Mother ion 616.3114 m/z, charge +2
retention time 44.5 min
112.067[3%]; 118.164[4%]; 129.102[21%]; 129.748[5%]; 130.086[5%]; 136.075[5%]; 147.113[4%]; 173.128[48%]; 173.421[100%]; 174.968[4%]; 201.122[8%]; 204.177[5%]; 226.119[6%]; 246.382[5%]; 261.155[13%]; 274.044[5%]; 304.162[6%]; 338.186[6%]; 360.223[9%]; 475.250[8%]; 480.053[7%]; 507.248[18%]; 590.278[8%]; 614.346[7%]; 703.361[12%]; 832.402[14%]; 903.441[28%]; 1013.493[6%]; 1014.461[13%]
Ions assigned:
m/z 147.113: y1 +K
m/z 261.155: y2 +N
m/z 360.223: y3 +V
m/z 475.250: y4 +D
m/z 590.278: y5 +D
m/z 703.361: y6 +L
m/z 832.402: y7 +E
m/z 903.441: y8 +A
m/z 201.122: b2 +SL
m/z 129.102: y1-H2O
m/z 130.086: y1-NH3
m/z 1013.493: y9-H2O
m/z 507.248: y9-H2O++
m/z 173.128: a2
Candidate: SLQAELDDVNK
Confidence: 0.99
Runners-up: none
Modifications: none; Chemical formula: C51H86N14O21; Calculated monoisotopic mass: 1230.6092 Da; Share of listed intensity explained: 52%; Bonds covered: 9 of 10; Protein: Occludin (Ocln, Q61146); Organism: Mus musculus; Measured neutral mass: 1230.608 Da

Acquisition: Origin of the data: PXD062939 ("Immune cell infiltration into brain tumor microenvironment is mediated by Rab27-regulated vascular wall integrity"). Origin (species): Mus musculus. Digested with trypsin. Mass spectrometer used: Orbitrap Fusion.